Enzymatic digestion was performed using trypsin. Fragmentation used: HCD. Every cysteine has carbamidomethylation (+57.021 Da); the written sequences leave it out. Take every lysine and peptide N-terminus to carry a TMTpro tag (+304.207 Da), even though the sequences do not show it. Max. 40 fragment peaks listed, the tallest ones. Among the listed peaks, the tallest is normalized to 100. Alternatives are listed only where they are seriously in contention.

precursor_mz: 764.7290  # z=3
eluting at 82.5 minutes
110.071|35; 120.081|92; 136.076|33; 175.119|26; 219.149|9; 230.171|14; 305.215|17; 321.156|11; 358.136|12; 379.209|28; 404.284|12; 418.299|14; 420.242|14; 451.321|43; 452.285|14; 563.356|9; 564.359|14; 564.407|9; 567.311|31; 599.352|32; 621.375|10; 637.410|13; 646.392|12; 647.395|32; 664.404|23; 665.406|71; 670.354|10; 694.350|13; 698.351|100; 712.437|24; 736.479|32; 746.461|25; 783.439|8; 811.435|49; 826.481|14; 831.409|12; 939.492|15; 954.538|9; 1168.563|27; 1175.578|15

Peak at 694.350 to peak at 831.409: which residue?
Difference 137.059, in line with histidine (H) (residue mass 137.059).

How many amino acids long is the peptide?
The peptide is 17 residues long.

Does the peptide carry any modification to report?
Modifications to report: none.

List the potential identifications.
FFLNQYSASVHSLDGFR, probability 0.99

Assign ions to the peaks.
110.071 immonium H | 120.081 immonium F | 136.076 immonium Y | 175.119 y1 | 305.215 whole tag | 379.209 y3 | 452.285 b1 | 599.352 b2 | 694.350 y6 | 712.437 b3 | 826.481 b4 | 831.409 y7 | 954.538 b5 | 1175.578 y11

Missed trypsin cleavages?
There are none.

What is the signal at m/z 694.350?
m/z 694.350: y6, the last 6 residues (SLDGFR), charge 1+.